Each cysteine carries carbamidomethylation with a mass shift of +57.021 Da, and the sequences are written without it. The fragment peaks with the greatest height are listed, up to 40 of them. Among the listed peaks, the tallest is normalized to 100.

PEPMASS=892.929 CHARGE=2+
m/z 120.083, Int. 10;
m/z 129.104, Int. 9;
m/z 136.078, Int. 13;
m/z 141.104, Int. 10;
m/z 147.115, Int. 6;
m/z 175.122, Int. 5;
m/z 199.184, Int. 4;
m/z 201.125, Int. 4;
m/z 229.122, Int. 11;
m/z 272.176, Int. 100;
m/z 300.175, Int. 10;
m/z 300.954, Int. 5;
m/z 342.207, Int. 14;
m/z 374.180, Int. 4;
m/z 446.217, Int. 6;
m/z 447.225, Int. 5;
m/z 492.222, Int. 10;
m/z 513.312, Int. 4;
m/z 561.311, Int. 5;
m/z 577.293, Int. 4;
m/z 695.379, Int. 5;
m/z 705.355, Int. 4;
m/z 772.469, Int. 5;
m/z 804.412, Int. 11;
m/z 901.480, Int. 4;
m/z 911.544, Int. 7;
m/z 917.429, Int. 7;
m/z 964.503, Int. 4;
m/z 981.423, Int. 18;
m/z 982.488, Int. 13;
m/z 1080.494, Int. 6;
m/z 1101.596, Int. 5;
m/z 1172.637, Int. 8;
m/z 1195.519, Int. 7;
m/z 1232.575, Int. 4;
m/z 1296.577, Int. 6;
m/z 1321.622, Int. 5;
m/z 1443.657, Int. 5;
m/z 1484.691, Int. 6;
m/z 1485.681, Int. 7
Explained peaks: y1 +R (175.122); y2 +P (272.176); y9 (981.423); y10 +V (1080.494); y11 +D (1195.519); y12 +T (1296.577); y13 +F (1443.657); b2 +ID (229.122); b3 +I (342.207); b6 +FTD (705.355); y9-64 (917.429); y12-64 (1232.575); a2 (201.125); immonium F (120.083)
Rank 1: IDIFTDVSGMM[+15.9949]TADPR, probability 50% or IDIFTDVSGM[+15.9949]MTADPR, probability 50%
The doubt is over which residue is modified.
Observed mass: 1783.843 Da

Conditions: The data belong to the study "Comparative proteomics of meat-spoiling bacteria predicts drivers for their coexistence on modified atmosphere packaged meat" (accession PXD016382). Conditions of this sample: material: bacterial cells; medium: meat simulation medium; time: exponential growth phase. The proteins had been digested by trypsin. The instrument was Q Exactive HF-X, and the fragmentation method was HCD.